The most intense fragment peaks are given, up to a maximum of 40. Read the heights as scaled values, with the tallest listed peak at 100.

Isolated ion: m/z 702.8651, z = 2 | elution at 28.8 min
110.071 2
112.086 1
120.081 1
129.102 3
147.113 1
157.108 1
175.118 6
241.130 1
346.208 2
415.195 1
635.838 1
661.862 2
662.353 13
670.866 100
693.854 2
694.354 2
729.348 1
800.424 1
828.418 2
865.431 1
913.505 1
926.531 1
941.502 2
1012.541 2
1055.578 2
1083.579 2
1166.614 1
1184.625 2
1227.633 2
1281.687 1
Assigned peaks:
y1 +R: 175.118
b3 +REE: 415.195
b6 +LSN: 729.348
b7 +V: 828.418
b8 +L: 941.502
b9 +A: 1012.541
b10 +A: 1083.579
y1-H2O: 157.108
y11-CH4SO: 1184.625
b11-CH4SO: 1166.614
a7: 800.424
a8: 913.505
a10: 1055.578
prec-CH4SO++: 670.866
prec-H2O++: 693.854
prec-NH3++: 694.354
immonium R-NH3: 112.086
Suggested sequence: REELSNVLAAM[Oxidation]R, good, 90%
PTMs: oxidation on M11
Theoretical neutral mass: 1403.7191 Da
Precursor error: -2.5 ppm
Taxon: Homo sapiens
Observed mass: 1403.716 Da
Order taken from the database: R1-E3, L4-N6

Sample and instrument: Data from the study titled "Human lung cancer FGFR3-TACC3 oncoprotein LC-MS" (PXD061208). Sample from Homo sapiens. Conditions of this sample: strain: A549; material: cell lysate immunoprecipitate; genotype: FGFR3 overexpression; extract: anti-FLAG immunoprecipitation. The digestion used trypsin. Measured on Orbitrap Exploris 480 (HCD).